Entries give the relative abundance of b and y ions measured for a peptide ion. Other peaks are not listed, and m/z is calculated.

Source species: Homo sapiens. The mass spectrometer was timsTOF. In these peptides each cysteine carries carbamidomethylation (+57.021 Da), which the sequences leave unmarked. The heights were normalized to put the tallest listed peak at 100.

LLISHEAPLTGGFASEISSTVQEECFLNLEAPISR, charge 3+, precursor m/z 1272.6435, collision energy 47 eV
262.151 33 y2
472.288 73 y4
543.325 57 y5
660.342 40 y11^2+
668.867 50 b13^2+
672.367 47 y6
693.393 100 b6
764.430 13 b7
785.452 19 y7
868.965 68 b17^2+
899.495 60 y8
912.481 21 b18^2+
953.472 38 y16^2+
1012.579 26 y9
1040.504 29 y18^2+
1056.055 57 b21^2+
1205.084 34 y21^2+
1249.126 46 b24^2+
1329.142 36 b25^2+
1371.158 62 y25^2+
1577.763 23 y13

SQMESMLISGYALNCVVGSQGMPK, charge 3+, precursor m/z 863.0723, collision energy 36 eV
244.166 44 y2
402.208 80 y8^2+
432.228 73 y4
476.181 90 b4
531.757 28 y10^2+
560.286 52 y5
563.213 8 b5
588.779 76 y11^2+
645.321 58 y12^2+
647.318 48 y6
694.253 70 b6
704.340 93 y7
790.882 81 y15^2+
803.408 100 y8
807.338 36 b7
834.398 56 y16^2+
890.940 49 y17^2+
902.476 44 y9
920.422 38 b8
1007.454 22 b9
1056.518 86 y20^2+
1062.507 40 y10
1176.550 40 y11
1227.538 11 b11
1298.576 19 b12
1525.703 37 b14

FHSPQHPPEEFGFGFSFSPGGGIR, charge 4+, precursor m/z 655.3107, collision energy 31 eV
278.664 72 y6^2+
285.135 49 b2
372.167 42 b3
459.267 100 y5
541.275 57 y11^2+
556.320 73 y6
593.767 60 b10^2+
643.352 79 y7
667.302 8 b11^2+
695.812 53 b12^2+
734.337 25 b6
769.347 56 b13^2+
790.421 47 y8
797.857 53 b14^2+
871.392 72 b15^2+
877.453 21 y9

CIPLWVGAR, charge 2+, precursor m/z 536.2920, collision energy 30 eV
303.178 98 y3
371.175 36 b3
402.246 33 y4
484.259 24 b4
588.325 100 y5
701.409 69 y6
798.462 89 y7

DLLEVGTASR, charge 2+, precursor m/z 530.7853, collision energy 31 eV
229.118 100 b2
262.151 62 y2
434.236 39 y4
471.245 58 b4
491.257 44 y5
590.326 14 y6
627.335 55 b6
719.368 59 y7
832.452 44 y8

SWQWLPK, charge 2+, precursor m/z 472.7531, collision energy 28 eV
244.166 45 y2
274.119 16 b2
357.250 62 y3
402.177 55 b3
543.329 17 y4
588.257 34 b4
671.388 100 y5
857.467 60 y6

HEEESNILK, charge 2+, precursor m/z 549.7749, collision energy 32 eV
525.194 34 b4
574.356 28 y5
612.226 28 b5
703.398 39 y6
726.269 100 b6
832.441 56 y7
839.353 63 b7
952.437 12 b8
961.484 62 y8

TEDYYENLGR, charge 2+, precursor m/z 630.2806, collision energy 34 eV
231.098 93 b2
232.140 79 y2
346.124 8 b3
459.267 48 y4
509.188 100 b4
588.310 92 y5
751.373 71 y6
914.437 57 y7
1029.464 49 y8
1158.506 35 y9

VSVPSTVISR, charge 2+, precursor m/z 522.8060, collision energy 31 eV
375.235 22 y3
470.261 23 b5
474.303 25 y4
575.351 27 y5
662.383 35 y6
670.377 24 b7
759.436 100 y7
858.504 41 y8
945.536 16 y9

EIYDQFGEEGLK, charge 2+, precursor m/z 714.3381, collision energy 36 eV
317.218 23 y3
446.261 50 y4
521.224 31 b4
575.304 100 y5
632.325 41 y6
649.283 28 b5
779.393 45 y7
907.452 10 y8
1022.479 32 y9
1185.542 31 y10

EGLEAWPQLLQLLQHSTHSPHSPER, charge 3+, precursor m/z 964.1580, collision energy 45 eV
300.155 41 b3
401.214 100 y3
429.198 43 b4
500.235 21 b5
636.297 35 y11^2+
686.314 33 b6
722.358 32 y6
809.390 25 y7
911.426 37 b8
933.982 26 y16^2+
946.449 41 y8
990.524 63 y17^2+
1103.080 39 y19^2+
1196.120 45 y20^2+
1231.638 10 y21^2+
1399.646 19 y12